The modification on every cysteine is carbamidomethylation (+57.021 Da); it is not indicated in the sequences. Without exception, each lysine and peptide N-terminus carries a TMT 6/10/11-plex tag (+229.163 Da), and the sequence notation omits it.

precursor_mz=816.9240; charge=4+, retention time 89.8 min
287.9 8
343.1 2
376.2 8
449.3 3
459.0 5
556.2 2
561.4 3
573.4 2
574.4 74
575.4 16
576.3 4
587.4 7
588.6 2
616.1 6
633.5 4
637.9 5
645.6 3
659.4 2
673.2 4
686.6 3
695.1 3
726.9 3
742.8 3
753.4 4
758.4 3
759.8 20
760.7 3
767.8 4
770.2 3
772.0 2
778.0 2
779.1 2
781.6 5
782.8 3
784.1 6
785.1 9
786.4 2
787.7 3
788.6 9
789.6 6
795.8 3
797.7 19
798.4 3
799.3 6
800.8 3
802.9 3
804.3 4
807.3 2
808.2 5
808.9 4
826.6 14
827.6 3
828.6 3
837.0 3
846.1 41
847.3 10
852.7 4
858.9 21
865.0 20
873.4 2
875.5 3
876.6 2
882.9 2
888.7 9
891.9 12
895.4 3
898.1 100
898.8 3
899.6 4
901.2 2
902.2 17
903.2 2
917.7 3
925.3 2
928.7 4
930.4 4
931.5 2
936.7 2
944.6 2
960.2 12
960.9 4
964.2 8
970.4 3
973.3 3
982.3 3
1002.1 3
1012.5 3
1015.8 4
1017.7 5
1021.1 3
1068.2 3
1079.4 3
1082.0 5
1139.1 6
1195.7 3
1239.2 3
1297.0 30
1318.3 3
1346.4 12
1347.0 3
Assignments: 287.9 = y3^2+, 376.2 = y1, 574.4 = y3, 575.4 = y3 13C, 788.6 = y5, 846.1 = b12^2+, 875.5 = y6, 888.7 = a4, 960.2 = b14^2+, 1297.0 = b20^2+, 1346.4 = b21^2+
Match: SKLESGLTN[Deamidated]GDEPMDQDLSDVPTK (prob. 0.90)
Mods: deamidation on N9
Molecular formula: C130[13C]12H233N30[15N]3O51S
Calculated monoisotopic mass: 3263.6688 Da
Mass error: -0.6 ppm
Intensity explained: 30%
From protein: Cleavage and polyadenylation specificity factor subunit 2 (CPSF2, Q9P2I0)
Protein's organism: Homo sapiens
Neutral mass: 3263.667 Da

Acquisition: Sample: Homo sapiens. Conditions of this sample: fraction: 17. The protein sample was treated with trypsin for digestion. The instrument was Orbitrap Fusion Lumos, and the fragmentation method was CID. Fragment masses are of low resolution, good to about 0.5 m/z.